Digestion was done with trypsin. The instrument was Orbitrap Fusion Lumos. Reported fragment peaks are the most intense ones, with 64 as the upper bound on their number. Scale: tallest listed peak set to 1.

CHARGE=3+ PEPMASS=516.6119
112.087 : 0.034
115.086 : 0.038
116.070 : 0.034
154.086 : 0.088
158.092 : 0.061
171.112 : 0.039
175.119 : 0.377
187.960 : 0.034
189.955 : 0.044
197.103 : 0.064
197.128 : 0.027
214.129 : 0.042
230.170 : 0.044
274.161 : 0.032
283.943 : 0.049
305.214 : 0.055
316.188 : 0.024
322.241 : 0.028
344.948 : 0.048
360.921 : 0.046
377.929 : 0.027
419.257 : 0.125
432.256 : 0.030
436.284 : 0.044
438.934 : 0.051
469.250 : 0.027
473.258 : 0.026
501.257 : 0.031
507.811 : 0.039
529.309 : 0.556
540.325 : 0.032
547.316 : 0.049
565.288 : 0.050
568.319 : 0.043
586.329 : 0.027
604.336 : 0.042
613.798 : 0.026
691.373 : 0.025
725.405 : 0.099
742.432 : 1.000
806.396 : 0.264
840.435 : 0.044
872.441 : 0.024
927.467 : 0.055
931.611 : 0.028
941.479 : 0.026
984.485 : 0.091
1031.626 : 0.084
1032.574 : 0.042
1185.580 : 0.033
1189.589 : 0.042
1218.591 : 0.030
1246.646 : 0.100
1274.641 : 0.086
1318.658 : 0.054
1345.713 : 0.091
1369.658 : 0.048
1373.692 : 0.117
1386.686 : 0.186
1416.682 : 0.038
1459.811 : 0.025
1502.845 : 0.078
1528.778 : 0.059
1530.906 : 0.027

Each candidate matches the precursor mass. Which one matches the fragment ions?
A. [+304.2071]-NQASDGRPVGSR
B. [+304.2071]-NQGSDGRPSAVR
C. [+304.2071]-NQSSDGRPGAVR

Candidate B, [+304.2071]-NQGSDGRPSAVR. Matches (b and y ions) = 6 for A, 12 for B and 7 for C.

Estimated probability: 99%
Fragment annotation: imm. R-NH3 112.087 | y1-NH3 158.092 | internal-AV 171.112 | y1 175.119 | internal-GR 214.129 | intact tag 305.214 | b1 419.257 | y4 432.256 | y10++ 501.257 | y5 529.309 | b2 547.316 | y11++ 565.288 | b3-H2O 586.329 | b3 604.336 | b4 691.373 | y7-NH3 725.405 | y7 742.432 | b5 806.396 | y8-NH3 840.435 | y9-NH3 927.467 | y10-NH3 984.485 | a10 1246.646 | b10 1274.641